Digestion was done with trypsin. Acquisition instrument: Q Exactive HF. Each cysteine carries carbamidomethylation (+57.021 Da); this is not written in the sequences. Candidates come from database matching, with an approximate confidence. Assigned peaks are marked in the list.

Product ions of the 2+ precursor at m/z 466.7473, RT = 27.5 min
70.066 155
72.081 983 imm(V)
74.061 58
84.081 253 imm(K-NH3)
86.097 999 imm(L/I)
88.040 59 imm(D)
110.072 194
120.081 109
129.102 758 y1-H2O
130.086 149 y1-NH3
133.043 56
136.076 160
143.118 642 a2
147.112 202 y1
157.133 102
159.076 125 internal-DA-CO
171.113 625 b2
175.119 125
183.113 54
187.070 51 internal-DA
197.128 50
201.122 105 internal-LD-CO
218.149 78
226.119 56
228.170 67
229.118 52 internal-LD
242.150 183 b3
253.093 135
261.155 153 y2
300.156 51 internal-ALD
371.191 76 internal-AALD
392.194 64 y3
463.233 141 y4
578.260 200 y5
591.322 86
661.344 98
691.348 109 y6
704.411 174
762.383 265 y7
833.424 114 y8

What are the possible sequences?
VAALDAMNK (high, 99%)